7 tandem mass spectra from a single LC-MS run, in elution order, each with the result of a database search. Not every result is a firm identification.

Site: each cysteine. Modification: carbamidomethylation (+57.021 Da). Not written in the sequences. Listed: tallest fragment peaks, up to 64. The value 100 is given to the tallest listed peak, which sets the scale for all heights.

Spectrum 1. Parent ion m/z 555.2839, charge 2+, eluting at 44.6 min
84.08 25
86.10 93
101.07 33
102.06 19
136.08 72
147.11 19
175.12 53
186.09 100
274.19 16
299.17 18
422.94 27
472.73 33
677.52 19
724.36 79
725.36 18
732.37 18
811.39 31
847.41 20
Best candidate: ANLSPDEVHK (prob. 90%)
Formula: C47H76N14O17; Matched intensity: 56%; Protein match: Uncharacterized protein (THAPSDRAFT_25861, B8CGE1); Position in protein: 183-192; Measured neutral mass: 1108.553 Da; Order taken from the database: A1-N2, P5-H9
Interpreted peaks: y1 = 147.11, y6 = 724.36, y7 = 811.39, b2 = 186.09, b3 = 299.17, immonium K-NH3 = 84.08, immonium L/I = 86.10, immonium E = 102.06

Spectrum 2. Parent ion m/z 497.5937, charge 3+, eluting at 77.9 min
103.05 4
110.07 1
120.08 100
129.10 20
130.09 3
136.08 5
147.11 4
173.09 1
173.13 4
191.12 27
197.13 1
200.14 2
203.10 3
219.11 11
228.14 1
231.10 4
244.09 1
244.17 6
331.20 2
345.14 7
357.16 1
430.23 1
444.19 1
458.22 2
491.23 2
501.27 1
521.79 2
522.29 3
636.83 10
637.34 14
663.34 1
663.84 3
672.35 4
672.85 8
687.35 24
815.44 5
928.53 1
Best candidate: FATENLKPVCSPK (prob. 99%)
Formula: C66H107N17O20S; Matched intensity: 90%; Protein match: Thioredoxin domain-containing protein (THAPSDRAFT_28842, B8C4S9); Position in protein: 67-79; Measured neutral mass: 1489.759 Da; Order taken from the database: T3-E4, P8-V9
Interpreted peaks: y1 = 147.11, y2 = 244.17, y3 = 331.20, y4 = 491.23, y6 = 687.35, y7 = 815.44, y8 = 928.53, y9++ = 521.79, y11++ = 636.83, y12++ = 672.35, b2 = 219.11, y1-H2O = 129.10, y1-NH3 = 130.09, y12-H2O++ = 663.34, a2 = 191.12, internal AT = 173.09, internal PV = 197.13, internal NL-CO = 200.14, internal TE-CO = 203.10, internal NL = 228.14, internal TE = 231.10, internal EN = 244.09, internal TEN = 345.14, internal PVC = 357.16, internal PVCS = 444.19, internal TENL = 458.22, immonium F = 120.08, y11++ isotope = 637.34

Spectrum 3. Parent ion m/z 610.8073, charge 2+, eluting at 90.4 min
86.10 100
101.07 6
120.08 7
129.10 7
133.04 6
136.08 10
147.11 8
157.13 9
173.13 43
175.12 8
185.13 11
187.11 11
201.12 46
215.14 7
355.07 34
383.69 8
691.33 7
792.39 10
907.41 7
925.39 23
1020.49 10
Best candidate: SLLDTSDNLSR (prob. 99%)
Formula: C49H85N15O21; Matched intensity: 61%; Measured neutral mass: 1219.600 Da; Order taken from the database: S1-L2, S6-S10
Interpreted peaks: y1 = 175.12, y6 = 691.33, y7 = 792.39, y8 = 907.41, y9 = 1020.49, b2 = 201.12, a2 = 173.13, immonium L/I = 86.10

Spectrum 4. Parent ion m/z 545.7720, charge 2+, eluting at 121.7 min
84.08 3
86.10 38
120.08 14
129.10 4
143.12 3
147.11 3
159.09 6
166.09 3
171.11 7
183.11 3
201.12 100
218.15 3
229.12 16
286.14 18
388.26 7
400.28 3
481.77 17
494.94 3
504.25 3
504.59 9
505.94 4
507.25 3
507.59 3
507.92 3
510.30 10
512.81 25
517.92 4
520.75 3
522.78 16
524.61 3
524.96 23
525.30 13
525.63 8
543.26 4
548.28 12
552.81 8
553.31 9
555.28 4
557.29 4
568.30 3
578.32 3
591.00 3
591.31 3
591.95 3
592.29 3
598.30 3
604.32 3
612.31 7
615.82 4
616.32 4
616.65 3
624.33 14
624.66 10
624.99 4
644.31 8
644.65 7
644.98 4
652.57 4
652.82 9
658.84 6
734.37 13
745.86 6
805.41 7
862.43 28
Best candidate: DLGAWCGLAK (prob. 99%)
Formula: C48H75N13O14S; Matched intensity: 47%; Protein match: 40S ribosomal protein S12 (THAPSDRAFT_37628, B8CDP0); Position in protein: 63-72; Measured neutral mass: 1089.529 Da; Order taken from the database: D1-L2, G7-L8
Interpreted peaks: y1 = 147.11, y2 = 218.15, y4 = 388.26, y5 = 548.28, y6 = 734.37, y7 = 805.41, y8 = 862.43, b2 = 229.12, b3 = 286.14, b5 = 543.26, y1-H2O = 129.10, a2 = 201.12, internal LG-CO = 143.12, internal LG = 171.11, immonium K-NH3 = 84.08, immonium L/I = 86.10, immonium W = 159.09

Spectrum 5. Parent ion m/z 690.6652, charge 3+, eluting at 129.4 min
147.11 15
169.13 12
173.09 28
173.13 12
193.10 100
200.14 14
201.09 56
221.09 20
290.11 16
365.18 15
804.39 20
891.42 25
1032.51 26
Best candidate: GYSIAKPDAEFSNPVESMK (prob. 90%)
Formula: C91H140N22O31S; Matched intensity: 93%; Protein match: Geranylgeranyl diphosphate reductase, chloroplastic (THAPSDRAFT_10234, B8CDB3); Position in protein: 406-424; Measured neutral mass: 2068.974 Da; Order taken from the database: G1-Y2, S3-E10, N13-E16, S17-M18
Interpreted peaks: y1 = 147.11, y3 = 365.18, y7 = 804.39, y8 = 891.42, b2 = 221.09, b10 = 1032.51, b3-H2O = 290.11, a2 = 193.10, internal AE-CO = 173.09, internal AK = 200.14, internal AE = 201.09

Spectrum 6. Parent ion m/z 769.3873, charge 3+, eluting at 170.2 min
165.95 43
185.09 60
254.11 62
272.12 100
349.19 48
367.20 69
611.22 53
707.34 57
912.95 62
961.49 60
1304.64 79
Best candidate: SPSLPFMNKPALLDPSM[Oxidation]PGYK (prob. 75%) or SPSLPFM[Oxidation]NKPALLDPSMPGYK (prob. 15%)
Too few site-determining ions to place the modification firmly.
Protein match: Fucoxanthin chl a/c light-harvesting protein (Lhcr7, B8BYV4); Position in protein: 35-55; Measured neutral mass: 2305.140 Da
Interpreted peaks (best match): y3 = 367.20, y12 = 1304.64, y16++ = 912.95, y17++ = 961.49, b2 = 185.09, b3 = 272.12, y3-H2O = 349.19, b3-H2O = 254.11

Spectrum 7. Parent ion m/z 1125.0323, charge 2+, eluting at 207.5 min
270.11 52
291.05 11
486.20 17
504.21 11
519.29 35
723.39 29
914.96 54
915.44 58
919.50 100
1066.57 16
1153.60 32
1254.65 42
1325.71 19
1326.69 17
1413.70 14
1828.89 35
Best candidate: EGSFPGDFSATSFPVGFGPFAK (prob. 90%)
Formula: C107H145N23O31; Matched intensity: 79%; Protein match: Fucoxanthin chl a/c light-harvesting protein, major type (Lhcf10, B5YM25); Position in protein: 129-150; Measured neutral mass: 2248.050 Da; Order taken from the database: E1-F4, P5-S9, P14-V15, G16-F17, G18-K22
Interpreted peaks: y5 = 519.29, y7 = 723.39, y9 = 919.50, y10 = 1066.57, y11 = 1153.60, y12 = 1254.65, y13 = 1325.71, y18 = 1828.89, y18++ = 914.96, internal PGD = 270.11, internal PGDFS = 504.21

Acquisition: Sample conditions: organism: Thalassiosira pseudonana; strain: CCMP1335; material: whole cells; treatment: zinc added (no cobalt); time: log phase; medium: EDTA-buffered trace metal seawater medium. The protease used was trypsin. What were the spectra measured on? Q Exactive.